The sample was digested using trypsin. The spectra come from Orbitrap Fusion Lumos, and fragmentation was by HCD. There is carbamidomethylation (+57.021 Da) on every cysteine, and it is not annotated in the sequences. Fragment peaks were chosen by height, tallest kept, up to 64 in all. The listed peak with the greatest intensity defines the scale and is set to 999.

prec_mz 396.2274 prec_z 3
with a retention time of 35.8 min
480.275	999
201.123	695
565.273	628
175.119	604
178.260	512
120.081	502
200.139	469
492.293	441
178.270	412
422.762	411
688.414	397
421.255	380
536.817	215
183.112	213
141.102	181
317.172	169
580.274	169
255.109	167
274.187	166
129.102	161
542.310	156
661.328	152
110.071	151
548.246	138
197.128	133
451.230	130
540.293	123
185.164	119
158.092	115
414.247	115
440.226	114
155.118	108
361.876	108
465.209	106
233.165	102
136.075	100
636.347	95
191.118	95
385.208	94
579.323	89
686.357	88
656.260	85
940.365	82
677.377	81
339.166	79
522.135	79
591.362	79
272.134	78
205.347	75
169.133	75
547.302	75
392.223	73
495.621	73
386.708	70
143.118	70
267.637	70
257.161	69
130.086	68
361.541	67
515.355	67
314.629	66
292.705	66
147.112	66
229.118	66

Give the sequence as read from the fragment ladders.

The precursor, m/z 396.2274 with charge state 3+, has neutral mass 1185.660 Da.

The y ions, taken from the C-terminus, build up from water plus a proton (19.018):
y1 175.119: +156.101 = R
y2 274.187: +99.068 = V
y3 421.255: +147.068 = F
y4 492.293: +71.038 = A
y5 591.362: +99.069 = V
y6 688.414: +97.052 = P
From the end of the y ladder to the whole peptide (MH+): 498.25 = unidentified residues

Together the steps give [gap 498.25]PVAFVR, with each open stretch written as its mass.

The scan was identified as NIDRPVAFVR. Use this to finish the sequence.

- NIDR: calculated 498.255, observed 498.25
The peptide's calculated mass is 1185.662 Da.

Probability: 99%
Annotation: 480.28: y8++; 201.12: internal ID-CO; 175.12: y1; 120.08: imm F; 200.14: a2; 492.29: y4; 422.76: y7++; 688.41: y6; 421.26: y3; 536.82: y9++; 274.19: y2; 197.13: internal PV; 158.09: y1-NH3; 414.25: y7-NH3++; 677.38: b6-H2O; 591.36: y5; 272.13: internal DR; 169.13: internal PV-CO; 257.16: y2-NH3; 229.12: internal ID